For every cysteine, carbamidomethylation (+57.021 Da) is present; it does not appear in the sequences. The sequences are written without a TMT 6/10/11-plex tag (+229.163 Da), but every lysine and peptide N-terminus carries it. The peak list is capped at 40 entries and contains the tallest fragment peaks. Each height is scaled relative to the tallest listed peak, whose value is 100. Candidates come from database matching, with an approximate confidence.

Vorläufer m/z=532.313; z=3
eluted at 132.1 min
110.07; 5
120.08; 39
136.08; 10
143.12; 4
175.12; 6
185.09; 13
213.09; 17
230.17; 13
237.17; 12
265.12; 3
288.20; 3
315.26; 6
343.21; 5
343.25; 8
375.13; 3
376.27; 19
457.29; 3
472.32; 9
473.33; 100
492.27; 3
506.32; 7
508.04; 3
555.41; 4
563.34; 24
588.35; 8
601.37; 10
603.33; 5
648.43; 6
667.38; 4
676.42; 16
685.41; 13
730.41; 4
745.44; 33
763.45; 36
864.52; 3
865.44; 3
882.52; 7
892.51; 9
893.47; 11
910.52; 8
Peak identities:
473.33: y2
120.08: immonium F
763.45: b5
745.44: b5-H2O
563.34: b3
376.27: y1
213.09: internal PD
676.42: b4
685.41: y4
185.09: internal PD-CO
230.17: intact tag
237.17: y2²⁺
136.08: immonium Y
892.51: b6-H2O
588.35: y3
910.52: b6
343.25: b1
882.52: a6
506.32: b2
648.43: a4
315.26: a1
343.21: y4²⁺
Matches:
- IYGISFPDPK [high]
PTMs: only the fixed ones
Elemental formula: C71[13C]8H121N13[15N]2O19
Theoretical neutral mass: 1593.9172 Da
Matched intensity: 83%
Backbone bonds with an ion: 9 of 9
Protein match: threonine--tRNA ligase (TARS1, A0ABI7Z6J8)
Residues: 297-306
Observed mass: 1593.917 Da

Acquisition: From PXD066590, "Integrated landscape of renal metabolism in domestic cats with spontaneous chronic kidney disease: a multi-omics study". In terms of species, the sample is from Felis catus. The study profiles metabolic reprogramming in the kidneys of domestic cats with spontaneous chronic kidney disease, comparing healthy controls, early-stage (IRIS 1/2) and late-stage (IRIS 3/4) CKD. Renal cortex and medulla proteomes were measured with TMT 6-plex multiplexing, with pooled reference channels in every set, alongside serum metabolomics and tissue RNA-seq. Sample conditions: material: kidney medulla. Enzyme: trypsin. MS/MS acquired on Orbitrap Fusion Lumos.